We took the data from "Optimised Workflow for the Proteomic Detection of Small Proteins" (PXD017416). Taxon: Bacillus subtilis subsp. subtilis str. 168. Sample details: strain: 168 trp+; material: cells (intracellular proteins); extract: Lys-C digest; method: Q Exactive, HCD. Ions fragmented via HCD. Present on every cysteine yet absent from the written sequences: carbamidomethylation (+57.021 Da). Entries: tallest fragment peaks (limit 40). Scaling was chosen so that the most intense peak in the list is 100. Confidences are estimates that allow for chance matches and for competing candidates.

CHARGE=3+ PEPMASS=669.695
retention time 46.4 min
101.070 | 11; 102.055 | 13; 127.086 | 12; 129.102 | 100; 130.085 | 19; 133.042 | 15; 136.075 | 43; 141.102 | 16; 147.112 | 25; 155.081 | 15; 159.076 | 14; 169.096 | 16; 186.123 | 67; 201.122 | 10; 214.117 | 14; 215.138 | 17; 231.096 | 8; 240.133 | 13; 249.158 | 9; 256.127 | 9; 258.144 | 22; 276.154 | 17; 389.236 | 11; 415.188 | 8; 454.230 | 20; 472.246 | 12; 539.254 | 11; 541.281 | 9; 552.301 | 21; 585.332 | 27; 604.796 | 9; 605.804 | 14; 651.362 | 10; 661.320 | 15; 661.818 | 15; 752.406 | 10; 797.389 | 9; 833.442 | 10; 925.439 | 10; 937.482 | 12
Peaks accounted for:
- 147.112: y_1
- 276.154: y_2
- 389.236: y_3
- 552.301: y_4
- 651.362: y_5
- 752.406: y_6
- 937.482: y_8
- 159.076: b_2
- 472.246: b_5
- 585.332: b_6
- 129.102: y_1-H2O
- 130.085: y_1-NH3
- 258.144: y_2-H2O
- 454.230: b_5-H2O
- 101.070: imm Q
- 102.055: imm E
- 136.075: imm Y
Possible peptides:
1. TGGKQIKVEEGQTVYIEK (99%)
Modified residues: none; Elemental formula: C88H147N23O30; Monoisotopic mass: 2006.0684 Da; Organism: Bacillus subtilis; Measured neutral mass: 2006.063 Da; Residues whose order the peaks leave open: T1-G2, G3-Q5, K7-E10, G11-Q12